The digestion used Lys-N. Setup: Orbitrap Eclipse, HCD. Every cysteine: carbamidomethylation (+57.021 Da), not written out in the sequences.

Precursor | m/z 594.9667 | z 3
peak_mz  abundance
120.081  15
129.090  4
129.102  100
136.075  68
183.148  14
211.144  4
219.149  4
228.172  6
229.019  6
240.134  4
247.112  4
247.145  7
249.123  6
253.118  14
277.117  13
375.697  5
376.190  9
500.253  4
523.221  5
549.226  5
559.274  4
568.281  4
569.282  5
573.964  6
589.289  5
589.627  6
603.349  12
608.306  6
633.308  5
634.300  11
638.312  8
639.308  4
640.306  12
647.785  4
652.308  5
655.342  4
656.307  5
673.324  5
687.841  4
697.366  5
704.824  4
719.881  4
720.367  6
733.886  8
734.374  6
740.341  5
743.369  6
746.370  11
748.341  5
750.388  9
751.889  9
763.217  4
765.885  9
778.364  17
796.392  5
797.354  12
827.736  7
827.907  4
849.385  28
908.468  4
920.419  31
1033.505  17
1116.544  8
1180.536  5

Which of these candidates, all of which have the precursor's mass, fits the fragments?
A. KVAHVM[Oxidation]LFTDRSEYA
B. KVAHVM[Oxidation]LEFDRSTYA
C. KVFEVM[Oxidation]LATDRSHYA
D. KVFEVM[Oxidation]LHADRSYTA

Answer: C
For the b and y ions, the match counts are 5 for A, 5 for B, 17 for C and 11 for D.

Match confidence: 0.99
Fragment matches: 120.081 = Imm-F, 136.075 = Imm-Y, 211.144 = b(2)-NH3, 219.149 = internal VF-CO, 228.172 = b(2), 247.112 = internal VM[Oxidation], 247.145 = internal VF, 249.123 = internal FE-CO, 253.118 = y(2), 277.117 = internal FE, 375.697 = b(6)++, 523.221 = internal FEVM[Oxidation], 589.289 = precursor-NH3+++, 589.627 = precursor-NH3+++ isotope, 603.349 = b(5), 608.306 = y(11)-CH4SO++, 633.308 = y(5), 640.306 = y(11)++, 697.366 = b(12)++, 704.824 = y(12)++, 748.341 = y(6), 750.388 = b(6), 765.885 = b(13)++, 778.364 = y(13)++, 827.907 = y(14)++, 849.385 = y(7), 920.419 = y(8), 1033.505 = y(9), 1116.544 = y(10)-CH4SO, 1180.536 = y(10)